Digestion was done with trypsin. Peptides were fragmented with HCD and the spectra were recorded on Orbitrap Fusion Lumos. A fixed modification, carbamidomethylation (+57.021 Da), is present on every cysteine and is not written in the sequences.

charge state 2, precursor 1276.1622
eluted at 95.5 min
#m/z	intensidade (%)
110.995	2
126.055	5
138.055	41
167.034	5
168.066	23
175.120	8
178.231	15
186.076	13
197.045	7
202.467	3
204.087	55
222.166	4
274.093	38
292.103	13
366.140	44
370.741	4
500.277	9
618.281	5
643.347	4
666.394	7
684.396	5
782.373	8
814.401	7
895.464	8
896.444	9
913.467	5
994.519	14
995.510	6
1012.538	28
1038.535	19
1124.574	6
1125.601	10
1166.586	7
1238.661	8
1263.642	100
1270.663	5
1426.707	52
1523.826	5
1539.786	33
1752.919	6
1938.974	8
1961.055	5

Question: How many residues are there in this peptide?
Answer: Number of residues: 23.

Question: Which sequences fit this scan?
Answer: EGTVLLADNVIYPGAPDFLEYVR (confidence 99%)

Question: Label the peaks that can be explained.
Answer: 175.120 y1; 500.277 b5; 666.394 b7-H2O; 684.396 b7; 895.464 b9-H2O; 896.444 b9-NH3; 913.467 b9; 994.519 b10-H2O; 995.510 b10-NH3; 1012.538 b10; 1038.535 y8; 1125.601 b11; 1166.586 y10; 1263.642 y11; 1270.663 b12-H2O; 1426.707 y12; 1539.786 y13; 1752.919 y15; 1938.974 y17

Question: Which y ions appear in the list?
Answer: y1, y8, y10, y11, y12, y13, y15 and y17.

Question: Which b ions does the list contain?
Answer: b5, b7, b9, b10 and b11.